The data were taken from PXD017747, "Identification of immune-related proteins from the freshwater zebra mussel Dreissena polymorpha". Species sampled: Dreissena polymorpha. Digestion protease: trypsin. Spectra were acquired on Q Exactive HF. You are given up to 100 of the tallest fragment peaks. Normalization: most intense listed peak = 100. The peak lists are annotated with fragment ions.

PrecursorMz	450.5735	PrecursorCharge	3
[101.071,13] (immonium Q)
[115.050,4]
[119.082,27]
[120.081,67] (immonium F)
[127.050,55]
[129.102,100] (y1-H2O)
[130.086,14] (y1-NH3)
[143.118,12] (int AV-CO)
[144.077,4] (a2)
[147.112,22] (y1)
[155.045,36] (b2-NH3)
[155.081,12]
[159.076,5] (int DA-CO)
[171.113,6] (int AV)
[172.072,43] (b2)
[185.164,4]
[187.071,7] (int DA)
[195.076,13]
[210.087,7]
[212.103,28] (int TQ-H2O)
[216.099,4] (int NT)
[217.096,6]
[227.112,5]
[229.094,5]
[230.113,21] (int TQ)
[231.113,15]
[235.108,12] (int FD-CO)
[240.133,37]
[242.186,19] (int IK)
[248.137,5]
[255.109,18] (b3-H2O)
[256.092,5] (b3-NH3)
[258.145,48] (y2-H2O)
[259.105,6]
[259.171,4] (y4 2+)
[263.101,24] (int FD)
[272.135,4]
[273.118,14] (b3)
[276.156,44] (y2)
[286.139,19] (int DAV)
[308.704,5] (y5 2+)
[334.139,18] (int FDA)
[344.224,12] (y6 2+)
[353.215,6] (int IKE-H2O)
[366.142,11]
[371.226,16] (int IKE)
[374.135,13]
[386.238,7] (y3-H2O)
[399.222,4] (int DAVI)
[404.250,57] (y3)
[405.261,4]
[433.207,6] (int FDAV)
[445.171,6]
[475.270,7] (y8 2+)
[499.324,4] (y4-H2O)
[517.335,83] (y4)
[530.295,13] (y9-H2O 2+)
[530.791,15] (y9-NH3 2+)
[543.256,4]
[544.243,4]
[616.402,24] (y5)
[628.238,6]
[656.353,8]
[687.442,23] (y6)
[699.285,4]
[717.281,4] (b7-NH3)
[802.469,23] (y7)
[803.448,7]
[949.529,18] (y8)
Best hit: GNTQFDAVIKEK 99%
Modified residues: none
Molecular formula: C59H96N16O20
Monoisotopic mass: 1348.6987 Da
Precursor error: -0.0 ppm
Intensity explained: 77%
Bond coverage: 10 of 11
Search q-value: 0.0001
Order not fixed by the main ion series: G1-N2